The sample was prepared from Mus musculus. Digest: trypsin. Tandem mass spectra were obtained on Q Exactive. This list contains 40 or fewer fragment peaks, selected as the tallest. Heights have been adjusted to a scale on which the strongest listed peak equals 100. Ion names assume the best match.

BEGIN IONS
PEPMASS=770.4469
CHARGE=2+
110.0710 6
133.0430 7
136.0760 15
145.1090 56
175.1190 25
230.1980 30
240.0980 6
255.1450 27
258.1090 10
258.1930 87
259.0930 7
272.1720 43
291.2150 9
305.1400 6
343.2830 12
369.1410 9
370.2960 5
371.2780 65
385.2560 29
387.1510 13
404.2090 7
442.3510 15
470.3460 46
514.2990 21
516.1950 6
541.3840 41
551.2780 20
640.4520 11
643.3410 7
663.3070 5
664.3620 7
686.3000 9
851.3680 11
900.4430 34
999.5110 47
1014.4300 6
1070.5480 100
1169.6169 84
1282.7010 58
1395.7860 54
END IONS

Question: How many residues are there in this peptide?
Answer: Its length is 12 residues.

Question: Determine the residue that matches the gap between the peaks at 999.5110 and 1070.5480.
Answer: Gap of 71.0370 observed, consistent with residue mass 71.0371 for alanine (A).

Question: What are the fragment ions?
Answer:
* 175.12 = y1
* 272.17 = y2
* 385.26 = y3
* 514.30 = y4
* 643.34 = y5
* 900.44 = y7
* 999.51 = y8
* 1070.55 = y9
* 1169.62 = y10
* 1282.70 = y11
* 258.19 = b1
* 371.28 = b2
* 470.35 = b3
* 541.38 = b4
* 640.45 = b5
* 255.15 = y2-NH3
* 230.20 = a1
* 343.28 = a2
* 442.35 = a3
* 240.10 = internal-EQ-H2O
* 258.11 = internal-EQ
* 259.09 = internal-EE
* 369.14 = internal-EQE-H2O
* 387.15 = internal-EQE
* 516.20 = internal-EQEE
* 145.11 = tag ion

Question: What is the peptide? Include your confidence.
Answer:
* (itraq4)-LIVAVEQEEIPR: 99%

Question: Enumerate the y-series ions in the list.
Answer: y1, y2, y3, y4, y5, y7, y8, y9, y10 and y11.

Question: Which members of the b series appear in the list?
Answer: b1, b2, b3, b4 and b5.

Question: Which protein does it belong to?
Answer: L-2-hydroxyglutarate dehydrogenase, mitochondrial (L2hgdh, Q91YP0), residues 138 to 149.

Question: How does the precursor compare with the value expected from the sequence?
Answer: The error is +0.2 ppm relative to the theoretical m/z of 770.4468.